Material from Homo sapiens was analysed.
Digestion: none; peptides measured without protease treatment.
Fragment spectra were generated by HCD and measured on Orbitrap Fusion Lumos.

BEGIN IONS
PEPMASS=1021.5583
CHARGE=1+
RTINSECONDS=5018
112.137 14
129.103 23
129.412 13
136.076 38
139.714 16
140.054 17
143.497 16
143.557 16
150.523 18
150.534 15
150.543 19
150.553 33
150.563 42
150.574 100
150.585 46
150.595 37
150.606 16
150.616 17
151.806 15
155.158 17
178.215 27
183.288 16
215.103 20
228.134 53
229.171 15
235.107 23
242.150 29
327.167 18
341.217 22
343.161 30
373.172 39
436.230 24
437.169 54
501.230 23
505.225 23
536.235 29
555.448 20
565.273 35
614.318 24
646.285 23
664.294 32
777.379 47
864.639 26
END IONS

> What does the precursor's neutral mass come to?
1020.551 Da, calculated as (m/z − 1.00728) × 1.

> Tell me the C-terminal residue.
Leucine or isoleucine [L/I].

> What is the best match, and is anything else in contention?
YASDVQLIL
Confidence: 0.98

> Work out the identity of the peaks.
b2 +YA (235.107), b4 +SD (437.169), b5 +V (536.235), b6 +Q (664.294), b7 +L (777.379), b6-H2O (646.285), internal-VQL (341.217), internal-DVQ (343.161), internal-ASDV (373.172), immonium Y (136.076)